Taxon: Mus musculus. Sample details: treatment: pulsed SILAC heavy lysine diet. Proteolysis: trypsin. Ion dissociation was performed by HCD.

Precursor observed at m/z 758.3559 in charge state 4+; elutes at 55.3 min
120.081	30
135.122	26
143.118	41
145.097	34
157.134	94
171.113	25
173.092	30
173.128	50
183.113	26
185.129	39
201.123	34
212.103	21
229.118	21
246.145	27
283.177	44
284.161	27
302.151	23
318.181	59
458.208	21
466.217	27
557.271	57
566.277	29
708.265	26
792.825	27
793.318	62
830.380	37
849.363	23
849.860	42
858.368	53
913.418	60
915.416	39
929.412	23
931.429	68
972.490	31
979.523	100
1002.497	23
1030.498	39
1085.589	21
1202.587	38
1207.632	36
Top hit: ALC(cam)DRDVTVTAIGIGDMFHETHESENL (good, 90%)
Mods: carbamidomethylation on C3
Elemental formula: C127H200N36O46S2
Theoretical neutral mass: 3029.3859 Da
Matched intensity: 62%
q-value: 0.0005
Protein: Collagen alpha-2(VI) chain (Col6a2, Q02788)
Residues: 761-787
Protein's organism: Mus musculus
Cleavage: one end was not made by the enzyme
Order not fixed by the main ion series: A1-L2, C3-V7, G13-E25, N26-L27
Fragment matches: 157.13 = a2 | 931.43 = b8 | 913.42 = b8-H2O | 557.27 = b10-H2O^2 | 858.37 = y15^2 | 173.13 = int. VT-CO | 849.86 = y15-NH3^2 | 143.12 = int. IG-CO | 1030.50 = b9 | 185.13 = b2 | 1202.59 = b11 | 830.38 = b7 | 201.12 = int. VT | 145.10 = int. TA-CO | 173.09 = int. TA | 120.08 = immonium F | 566.28 = b10^2 | 466.22 = b8^2 | 246.15 = y2 | 183.11 = int. VT-H2O | 171.11 = int. IG | 849.36 = y15-H2O^2 | 1002.50 = a9 | 229.12 = y2-NH3